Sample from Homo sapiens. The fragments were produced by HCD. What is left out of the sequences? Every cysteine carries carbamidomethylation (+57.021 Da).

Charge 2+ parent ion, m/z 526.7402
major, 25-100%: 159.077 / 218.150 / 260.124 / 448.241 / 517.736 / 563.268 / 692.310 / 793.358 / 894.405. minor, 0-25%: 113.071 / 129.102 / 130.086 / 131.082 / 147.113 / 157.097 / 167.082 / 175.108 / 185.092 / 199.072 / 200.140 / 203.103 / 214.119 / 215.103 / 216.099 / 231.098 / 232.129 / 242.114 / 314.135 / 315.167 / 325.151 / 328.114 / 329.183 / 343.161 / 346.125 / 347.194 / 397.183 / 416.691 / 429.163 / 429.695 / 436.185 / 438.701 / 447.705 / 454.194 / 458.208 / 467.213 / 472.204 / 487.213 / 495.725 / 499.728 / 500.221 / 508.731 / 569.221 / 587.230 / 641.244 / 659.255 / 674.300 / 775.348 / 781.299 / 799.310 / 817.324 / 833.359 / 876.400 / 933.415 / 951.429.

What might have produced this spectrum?
TGTTEDTEAK 0.99

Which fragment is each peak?
- 147.113: y1
- 218.150: y2
- 347.194: y3
- 448.241: y4
- 563.268: y5
- 692.310: y6
- 793.358: y7
- 397.183: y7++
- 894.405: y8
- 447.705: y8++
- 951.429: y9
- 159.077: b2
- 260.124: b3
- 129.102: y1-H2O
- 130.086: y1-NH3
- 200.140: y2-H2O
- 329.183: y3-H2O
- 674.300: y6-H2O
- 775.348: y7-H2O
- 876.400: y8-H2O
- 438.701: y8-H2O++
- 933.415: y9-H2O
- 467.213: y9-H2O++
- 242.114: b3-H2O
- 343.161: b4-H2O
- 472.204: b5-H2O
- 587.230: b6-H2O
- 817.324: b8-H2O
- 131.082: a2
- 232.129: a3
- 517.736: p-H2O++
- 175.108: internal-TT-CO
- 185.092: internal-TT-H2O
- 203.103: internal-TT
- 231.098: internal-TE
- 328.114: internal-TED-H2O
- 346.125: internal-TED

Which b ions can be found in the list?
b2 and b3.